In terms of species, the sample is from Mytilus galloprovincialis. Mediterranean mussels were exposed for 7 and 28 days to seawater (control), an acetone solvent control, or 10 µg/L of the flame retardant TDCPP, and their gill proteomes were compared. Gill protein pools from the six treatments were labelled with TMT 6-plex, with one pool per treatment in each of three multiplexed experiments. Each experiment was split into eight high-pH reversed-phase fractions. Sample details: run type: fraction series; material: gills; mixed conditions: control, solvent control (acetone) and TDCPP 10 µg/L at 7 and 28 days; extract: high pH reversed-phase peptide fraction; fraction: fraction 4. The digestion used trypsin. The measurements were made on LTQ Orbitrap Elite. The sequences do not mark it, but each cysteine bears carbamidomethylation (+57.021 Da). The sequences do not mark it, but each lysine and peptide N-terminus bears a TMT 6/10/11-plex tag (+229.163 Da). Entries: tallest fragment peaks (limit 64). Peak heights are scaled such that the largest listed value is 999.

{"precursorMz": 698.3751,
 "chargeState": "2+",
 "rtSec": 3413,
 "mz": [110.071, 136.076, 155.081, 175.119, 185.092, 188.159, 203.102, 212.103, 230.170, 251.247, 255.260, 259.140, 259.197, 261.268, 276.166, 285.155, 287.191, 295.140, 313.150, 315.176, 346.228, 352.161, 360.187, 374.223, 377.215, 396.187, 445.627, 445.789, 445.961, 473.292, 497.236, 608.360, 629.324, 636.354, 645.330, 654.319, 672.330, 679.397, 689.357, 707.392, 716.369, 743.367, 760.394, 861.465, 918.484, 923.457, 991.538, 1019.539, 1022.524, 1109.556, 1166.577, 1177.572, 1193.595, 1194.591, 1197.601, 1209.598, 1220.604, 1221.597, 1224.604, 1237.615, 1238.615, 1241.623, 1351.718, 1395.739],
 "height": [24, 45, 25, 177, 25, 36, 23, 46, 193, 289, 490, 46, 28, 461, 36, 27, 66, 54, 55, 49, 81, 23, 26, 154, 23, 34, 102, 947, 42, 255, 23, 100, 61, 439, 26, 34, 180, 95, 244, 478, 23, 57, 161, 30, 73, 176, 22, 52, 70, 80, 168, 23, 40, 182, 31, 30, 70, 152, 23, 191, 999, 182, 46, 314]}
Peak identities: 136.076 [Imm-Y], 175.119 [y1], 212.103 [int. PGG], 230.170 [tag ion], 259.140 [y2-NH3], 259.197 [a1], 276.166 [y2], 287.191 [b1], 313.150 [int. PGGT], 346.228 [a2], 360.187 [y3-NH3], 374.223 [b2], 377.215 [y3], 473.292 [b3], 608.360 [a4], 636.354 [b4], 672.330 [y7-NH3], 679.397 [a5], 689.357 [y7], 707.392 [b5], 743.367 [y8-NH3], 760.394 [y8], 861.465 [b7], 918.484 [b8], 923.457 [y9], 991.538 [a9], 1019.539 [b9], 1022.524 [y10], 1109.556 [y11], 1395.739 [parent]
Top candidate: GSVYAPGGTTTR
P(correct): 99%
Calculated mass: 1394.7357 Da
Error: -0.0 ppm
Backbone bonds with an ion: 10 of 11
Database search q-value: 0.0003
Source protein: IF rod domain-containing protein (MGAL_10B045472, A0A8B6FYZ0)
Protein's organism: Mytilus galloprovincialis
Precursor neutral mass: 1394.736 Da
Order taken from the database: P6-G7